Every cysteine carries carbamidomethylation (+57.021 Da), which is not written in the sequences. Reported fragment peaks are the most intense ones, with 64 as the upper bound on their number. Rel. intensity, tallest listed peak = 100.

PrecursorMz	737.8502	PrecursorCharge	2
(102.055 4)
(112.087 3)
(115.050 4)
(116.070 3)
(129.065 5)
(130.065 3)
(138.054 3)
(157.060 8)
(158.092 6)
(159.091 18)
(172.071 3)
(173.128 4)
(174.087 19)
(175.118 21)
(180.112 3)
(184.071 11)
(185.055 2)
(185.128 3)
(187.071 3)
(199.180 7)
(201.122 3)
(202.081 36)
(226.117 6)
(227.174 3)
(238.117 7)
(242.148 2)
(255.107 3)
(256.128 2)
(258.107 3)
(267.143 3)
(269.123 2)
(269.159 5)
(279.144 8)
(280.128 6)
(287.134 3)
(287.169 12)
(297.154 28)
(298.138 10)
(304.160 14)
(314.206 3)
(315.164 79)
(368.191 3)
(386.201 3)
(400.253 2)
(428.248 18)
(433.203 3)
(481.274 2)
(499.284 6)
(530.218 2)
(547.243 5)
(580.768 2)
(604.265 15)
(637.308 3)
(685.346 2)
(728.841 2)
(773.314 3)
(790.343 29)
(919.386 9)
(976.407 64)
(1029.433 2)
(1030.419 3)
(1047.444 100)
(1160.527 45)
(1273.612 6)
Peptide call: NSLIAGEWGNEER (very strong)
Intensity explained: 90%; Bond coverage: 11 of 12; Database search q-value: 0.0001; Order not fixed by the main ion series: N1-S2
Peak labels: immonium E at 102.06, immonium R-NH3 at 112.09, internal AG at 129.07, y1-NH3 at 158.09, immonium W at 159.09, internal GN at 172.07, internal SL-CO at 173.13, a2 at 174.09, y1 at 175.12, b2-H2O at 184.07, b2-NH3 at 185.06, internal IA at 185.13, internal GE at 187.07, internal LI-CO at 199.18, internal SL at 201.12, b2 at 202.08, internal LI at 227.17, internal IAG at 242.15, internal AGE at 258.11, y2-NH3 at 287.13, a3 at 287.17, b3-H2O at 297.15, b3-NH3 at 298.14, y2 at 304.16, internal SLI at 314.21, b3 at 315.16, a4 at 400.25, b4 at 428.25, y3 at 433.20, b5-H2O at 481.27, b5 at 499.28, y4-NH3 at 530.22, y4 at 547.24, y10^2+ at 580.77, y5 at 604.27, y11^2+ at 637.31, b7 at 685.35, precursor-H2O^2+ at 728.84, y6-NH3 at 773.31, y6 at 790.34, y7 at 919.39, y8 at 976.41, y9-H2O at 1029.43, y9-NH3 at 1030.42, y9 at 1047.44, y10 at 1160.53, y11 at 1273.61

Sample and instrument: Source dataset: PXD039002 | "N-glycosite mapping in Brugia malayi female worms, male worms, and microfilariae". Sample from Brugia malayi. Recorded for this sample: material: whole worms; time: adult male; treatment: PNGase F deglycosylation in 18O water; extract: total tryptic peptides (no enrichment). Proteins were digested with trypsin. MS/MS acquired on Q Exactive.